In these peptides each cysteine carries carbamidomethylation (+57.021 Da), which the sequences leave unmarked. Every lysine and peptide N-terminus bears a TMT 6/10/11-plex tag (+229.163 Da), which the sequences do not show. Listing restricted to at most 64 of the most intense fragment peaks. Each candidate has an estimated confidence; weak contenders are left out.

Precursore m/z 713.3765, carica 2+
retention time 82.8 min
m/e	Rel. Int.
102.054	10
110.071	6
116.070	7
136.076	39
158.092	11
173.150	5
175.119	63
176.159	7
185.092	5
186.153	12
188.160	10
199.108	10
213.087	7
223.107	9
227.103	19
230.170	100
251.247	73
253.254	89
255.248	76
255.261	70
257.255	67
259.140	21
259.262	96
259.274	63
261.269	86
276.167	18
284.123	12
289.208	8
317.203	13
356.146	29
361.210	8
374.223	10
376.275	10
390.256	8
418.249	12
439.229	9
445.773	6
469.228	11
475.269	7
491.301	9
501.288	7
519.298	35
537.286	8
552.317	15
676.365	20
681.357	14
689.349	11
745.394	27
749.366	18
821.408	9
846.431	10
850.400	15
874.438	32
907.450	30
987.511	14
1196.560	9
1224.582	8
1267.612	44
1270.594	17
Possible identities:
1. STTPEELYTR (99%)
Molecular formula: C59[13C]4H101N14[15N]O22; Theoretical neutral mass: 1424.7350 Da; Intensity explained: 36%; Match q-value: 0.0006; Neutral mass: 1424.738 Da; Residues whose order the peaks leave open: P4-E5
Peak labels:
ion	m/z
cleaved tag	230.17
y1	175.12
imm(Y)	136.08
b3	519.30
b6	874.44
y7	907.45
internal PEE	356.15
b5	745.39
y2-NH3	259.14
y2	276.17
y4	552.32
y5	681.36
b7	987.51
b1	317.20
b2	418.25
y1-NH3	158.09
internal PEEL	469.23
imm(E)	102.05
a3	491.30
y3	439.23
a1	289.21
a2	390.26
b3-H2O	501.29

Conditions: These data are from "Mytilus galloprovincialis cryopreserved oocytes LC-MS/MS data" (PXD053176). Organism: Mytilus galloprovincialis. Experimental condition: material: oocytes; multiplexed conditions: seawater control, DMSO 1.5 M, ethylene glycol 1.5 M, each cryoprotectant with flash freezing or monitored slow freezing; fraction: 2. Proteolysis: trypsin. The spectra were recorded on LTQ Orbitrap Elite.